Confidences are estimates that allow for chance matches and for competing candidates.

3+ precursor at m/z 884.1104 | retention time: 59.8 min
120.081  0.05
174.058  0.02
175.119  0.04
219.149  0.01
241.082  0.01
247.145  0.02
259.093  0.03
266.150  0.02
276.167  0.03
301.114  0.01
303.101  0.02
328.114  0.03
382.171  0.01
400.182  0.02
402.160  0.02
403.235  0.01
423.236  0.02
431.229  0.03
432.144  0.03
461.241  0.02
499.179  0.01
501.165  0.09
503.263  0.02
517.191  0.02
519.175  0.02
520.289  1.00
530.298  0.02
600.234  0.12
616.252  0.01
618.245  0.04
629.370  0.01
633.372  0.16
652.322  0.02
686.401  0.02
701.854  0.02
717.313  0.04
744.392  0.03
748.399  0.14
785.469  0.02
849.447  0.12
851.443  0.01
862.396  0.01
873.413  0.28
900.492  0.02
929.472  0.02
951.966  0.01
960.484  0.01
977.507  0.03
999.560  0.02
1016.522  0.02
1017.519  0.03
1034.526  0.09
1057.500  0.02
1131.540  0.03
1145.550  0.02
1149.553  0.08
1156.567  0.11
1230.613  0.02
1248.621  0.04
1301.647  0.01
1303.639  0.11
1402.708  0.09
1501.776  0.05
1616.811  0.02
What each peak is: imm(F) (120.081), b1 (174.058), y1 (175.119), VF-CO internal (219.149), EE-H2O internal (241.082), VF internal (247.145), EE internal (259.093), y2 (276.167), DGQ internal (301.114), b2 (303.101), VDGQ internal (400.182), DGQT internal (402.160), y3 (423.236), PSVF internal (431.229), b3 (432.144), FVVD internal (461.241), b4-H2O (501.165), y4-NH3 (503.263), b4 (519.175), y4 (520.289), PSVFV internal (530.298), b5-H2O (600.234), b5 (618.245), PSVFVV internal (629.370), y5 (633.372), b11++ (652.322), b12++ (701.854), b6 (717.313), y6 (748.399), y7 (849.447), b7 (873.413), b17++ (951.966), y8-NH3 (960.484), y8 (977.507), y9-H2O (1016.522), y9 (1034.526), b9 (1057.500), y10-H2O (1131.540), y10 (1149.553), b10 (1156.567), y11-H2O (1230.613), y11 (1248.621), b11 (1303.639), b12 (1402.708), b13 (1501.776), b14 (1616.811)
Peptide call: [Acetyl]-MEESVVRPSVFVVDGQTDIPFTR (0.99)
Mods: acetylation on the N-terminus; Molecular formula: C117H184N30O38S; Precursor error: -0.6 ppm; Explained intensity: 90%; Cleavages seen: 21 of 22; Taxon: Homo sapiens; Precursor neutral mass: 2649.309 Da

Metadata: The sample originates from Homo sapiens. Protease: trypsin. MS2 fragmentation method: HCD.